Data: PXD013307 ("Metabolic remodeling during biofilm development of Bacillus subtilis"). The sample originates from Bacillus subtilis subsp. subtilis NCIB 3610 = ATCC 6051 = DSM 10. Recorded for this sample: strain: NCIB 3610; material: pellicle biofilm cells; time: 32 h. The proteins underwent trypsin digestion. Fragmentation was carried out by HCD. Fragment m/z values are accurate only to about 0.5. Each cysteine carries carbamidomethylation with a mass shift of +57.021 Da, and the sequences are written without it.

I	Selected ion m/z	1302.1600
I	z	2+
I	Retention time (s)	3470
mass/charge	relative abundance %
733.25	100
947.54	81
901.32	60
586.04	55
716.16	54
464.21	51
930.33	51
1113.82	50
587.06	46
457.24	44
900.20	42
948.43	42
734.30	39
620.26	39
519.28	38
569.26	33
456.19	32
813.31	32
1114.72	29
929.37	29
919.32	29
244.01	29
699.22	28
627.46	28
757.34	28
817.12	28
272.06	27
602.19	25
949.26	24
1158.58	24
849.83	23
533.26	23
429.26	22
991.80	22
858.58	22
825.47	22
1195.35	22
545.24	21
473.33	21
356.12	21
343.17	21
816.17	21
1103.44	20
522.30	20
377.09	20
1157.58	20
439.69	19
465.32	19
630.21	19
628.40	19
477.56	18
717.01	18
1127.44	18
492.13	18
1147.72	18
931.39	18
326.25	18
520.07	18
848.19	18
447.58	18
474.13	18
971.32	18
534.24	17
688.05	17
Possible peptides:
1. DVKNEFTLPLVAYNVSGEYSMVK - very high
Modifications: none
Molecular formula: C118H183N27O37S
Precursor mass error: +2.5 ppm
Bonds covered: 12 of 22
From protein: Delta-aminolevulinic acid dehydratase (hemB, P30950)
Species: Bacillus subtilis
Precursor neutral mass: 2602.305 Da
Assigned peaks: 377.09 -> y3+ | 464.21 -> y4+ | 627.46 -> y5+ | 813.31 -> y7+ | 900.20 -> y8+ | 1195.35 -> y21++ | 343.17 -> b3+ | 457.24 -> b4+ | 586.04 -> b5+ | 733.25 -> b6+ | 947.54 -> b8+ | 1157.58 -> b10+ | 326.25 -> b3-NH3+ | 569.26 -> b5-NH3+ | 716.16 -> b6-NH3+ | 929.37 -> b8-H2O+ | 930.33 -> b8-NH3+ | 429.26 -> a4+ | 919.32 -> a8+ | 465.32 -> y4+ isotope | 717.01 -> b6-NH3+ isotope | 734.30 -> b6+ isotope | 931.39 -> b8-NH3+ isotope | 948.43 -> b8+ isotope